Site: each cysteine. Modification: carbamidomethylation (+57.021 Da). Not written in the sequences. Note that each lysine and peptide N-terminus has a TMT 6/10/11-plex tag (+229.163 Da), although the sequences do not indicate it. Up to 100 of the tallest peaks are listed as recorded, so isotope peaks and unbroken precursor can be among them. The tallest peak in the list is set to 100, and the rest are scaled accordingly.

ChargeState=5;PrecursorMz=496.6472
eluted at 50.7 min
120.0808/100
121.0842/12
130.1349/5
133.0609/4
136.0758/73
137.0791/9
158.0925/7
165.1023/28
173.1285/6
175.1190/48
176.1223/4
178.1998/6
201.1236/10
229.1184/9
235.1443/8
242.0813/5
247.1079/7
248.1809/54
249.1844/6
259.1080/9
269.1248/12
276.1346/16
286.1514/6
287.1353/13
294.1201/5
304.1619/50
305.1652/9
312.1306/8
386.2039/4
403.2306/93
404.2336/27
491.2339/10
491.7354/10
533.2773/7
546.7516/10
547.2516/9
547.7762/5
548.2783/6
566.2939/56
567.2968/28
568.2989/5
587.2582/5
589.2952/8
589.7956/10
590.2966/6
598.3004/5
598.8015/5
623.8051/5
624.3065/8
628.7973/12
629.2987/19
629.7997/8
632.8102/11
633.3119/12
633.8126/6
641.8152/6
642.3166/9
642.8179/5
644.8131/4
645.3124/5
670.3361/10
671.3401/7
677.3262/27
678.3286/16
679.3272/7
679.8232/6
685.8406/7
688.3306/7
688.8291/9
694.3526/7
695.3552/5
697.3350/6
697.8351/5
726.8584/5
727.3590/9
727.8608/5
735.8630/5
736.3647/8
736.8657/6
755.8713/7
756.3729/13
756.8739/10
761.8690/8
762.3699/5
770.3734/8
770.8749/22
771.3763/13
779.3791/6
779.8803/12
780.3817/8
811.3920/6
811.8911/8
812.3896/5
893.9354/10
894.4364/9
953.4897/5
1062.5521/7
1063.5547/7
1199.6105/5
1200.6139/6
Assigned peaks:
- 175.1190: y1
- 304.1619: y2
- 403.2306: y3
- 566.2939: y4
- 694.3526: y5
- 628.7973: b9^2+
- 735.8630: b11^2+
- 779.3791: b12^2+
- 158.0925: y1-NH3
- 286.1514: y2-H2O
- 287.1353: y2-NH3
- 386.2039: y3-NH3
- 548.2783: y4-H2O
- 677.3262: y5-NH3
- 726.8584: b11-H2O^2+
- 770.3734: b12-H2O^2+
- 173.1285: internal SL-CO
- 201.1236: internal SL
- 229.1184: internal DI
- 294.1201: internal SSH-H2O
- 312.1306: internal SSH
- 120.0808: imm. F
- 136.0758: imm. Y
- 130.1349: reporter ion
- 121.0842: imm. F isotope
- 137.0791: imm. Y isotope
- 176.1223: y1 isotope
- 305.1652: y2 isotope
- 404.2336: y3 isotope
- 567.2968: y4 isotope
- 568.2989: y4 2nd isotope
- 678.3286: y5-NH3 isotope
- 679.3272: y5-NH3 2nd isotope
- 695.3552: y5 isotope
- 736.3647: b11^2+ isotope
- 736.8657: b11^2+ 2nd isotope
Best candidate: FQSSHHSTDITSLDQYVER, 0.99
Mods: only the fixed ones; Elemental formula: C104[13C]4H164N29[15N]O37; Monoisotopic mass: 2478.1978 Da; Error: +0.7 ppm; Share of listed intensity explained: 55%; Precursor neutral mass: 2478.200 Da; Order not fixed by the main ion series: F1-D9, I10-T11, L13-D14

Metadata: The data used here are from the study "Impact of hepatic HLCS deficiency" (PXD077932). Origin (species): Mus musculus. Liver lysed in 8 M urea/TEAB, digested with LysC and trypsin, TMT 10-plex labelled, basic pH reverse-phase fractionation into 24 fractions, each run 2 h on Easy nLC 1200 with Orbitrap Fusion Lumos, HCD MS2. The peptides come from proteins digested with trypsin. Setup: Orbitrap Fusion Lumos, HCD.